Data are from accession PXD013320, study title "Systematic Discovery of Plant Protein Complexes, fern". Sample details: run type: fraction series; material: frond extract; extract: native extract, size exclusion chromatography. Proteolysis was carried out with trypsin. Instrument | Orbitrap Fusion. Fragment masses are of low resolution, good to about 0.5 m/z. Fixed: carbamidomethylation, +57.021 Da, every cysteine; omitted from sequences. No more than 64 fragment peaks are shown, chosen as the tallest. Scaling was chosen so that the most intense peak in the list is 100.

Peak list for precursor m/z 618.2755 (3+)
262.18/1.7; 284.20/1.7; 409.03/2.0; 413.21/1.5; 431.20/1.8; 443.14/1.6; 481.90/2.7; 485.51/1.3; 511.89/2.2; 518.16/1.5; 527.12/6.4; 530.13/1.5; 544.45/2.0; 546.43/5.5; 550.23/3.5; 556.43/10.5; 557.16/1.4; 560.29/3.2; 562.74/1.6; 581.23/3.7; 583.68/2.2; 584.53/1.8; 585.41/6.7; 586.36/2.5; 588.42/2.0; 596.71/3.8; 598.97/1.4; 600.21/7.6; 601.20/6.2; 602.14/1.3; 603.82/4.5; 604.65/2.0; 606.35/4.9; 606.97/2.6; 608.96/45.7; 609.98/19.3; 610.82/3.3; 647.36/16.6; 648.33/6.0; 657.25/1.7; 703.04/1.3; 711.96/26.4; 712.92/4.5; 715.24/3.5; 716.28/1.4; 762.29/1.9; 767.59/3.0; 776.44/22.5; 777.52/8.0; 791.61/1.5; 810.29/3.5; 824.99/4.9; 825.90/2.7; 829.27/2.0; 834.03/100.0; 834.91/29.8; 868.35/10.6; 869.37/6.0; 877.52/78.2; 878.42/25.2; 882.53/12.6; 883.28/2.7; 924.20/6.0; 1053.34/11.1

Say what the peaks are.
481.90 = y7^2+, 546.43 = y8^2+ +E, 603.82 = y9^2+ +D, 711.96 = y11^2+ +ES, 776.44 = y12^2+ +E, 834.03 = y13^2+ +D, 556.43 = y13^3+, 877.52 = y14^2+ +S, 560.29 = b5, 762.29 = b7 +SD, 868.35 = y14-H2O^2+, 647.36 = y10^2+ or b6

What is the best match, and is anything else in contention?
VSDEESDEYFHSRPR [99%]

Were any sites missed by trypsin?
No missed cleavages.

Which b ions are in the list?
b5 and b7.

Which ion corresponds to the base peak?
The signal at m/z 834.03 corresponds to y13^2+, namely the last 13 residues (DEESDEYFHSRPR), charge 2+.